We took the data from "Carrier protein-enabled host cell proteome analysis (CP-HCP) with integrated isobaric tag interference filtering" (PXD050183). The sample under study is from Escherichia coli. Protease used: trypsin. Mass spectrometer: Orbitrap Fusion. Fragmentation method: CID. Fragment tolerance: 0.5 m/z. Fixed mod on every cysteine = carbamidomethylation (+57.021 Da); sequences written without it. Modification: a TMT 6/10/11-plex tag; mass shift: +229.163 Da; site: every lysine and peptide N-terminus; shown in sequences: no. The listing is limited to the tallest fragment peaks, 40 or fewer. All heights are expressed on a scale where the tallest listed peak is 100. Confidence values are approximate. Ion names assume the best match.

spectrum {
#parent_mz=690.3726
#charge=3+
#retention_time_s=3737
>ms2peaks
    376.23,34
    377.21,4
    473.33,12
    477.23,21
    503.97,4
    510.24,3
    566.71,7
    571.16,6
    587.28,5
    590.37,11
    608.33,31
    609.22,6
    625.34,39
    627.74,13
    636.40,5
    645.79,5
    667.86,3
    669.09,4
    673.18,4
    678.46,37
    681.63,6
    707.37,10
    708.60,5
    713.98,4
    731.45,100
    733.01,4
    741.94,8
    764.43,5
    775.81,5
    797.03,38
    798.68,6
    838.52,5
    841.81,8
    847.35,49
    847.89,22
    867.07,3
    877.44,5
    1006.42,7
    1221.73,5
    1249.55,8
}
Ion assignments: 376.23 y1, 377.21 y1 iso1, 477.23 y2, 590.37 y3-H2O, 608.33 y3, 609.22 y3 iso1, 625.34 b9^2+, 707.37 y4, 731.45 b11^2+, 764.43 b5, 797.03 b12^2+, 838.52 b13-H2O^2+, 847.35 b13^2+, 877.44 b6, 1006.42 b7, 1249.55 b9
Peptide matches: {"QGADYLEQDLVMTK": "secure, 99%"}
Modifications: only the fixed ones; Elemental formula: C85[13C]8H151N19[15N]2O29S; Calculated mass: 2068.0916 Da; Precursor error: +2.1 ppm; Explained intensity: 67%; Bond coverage: 8 of 13; Termini: one end was not made by the enzyme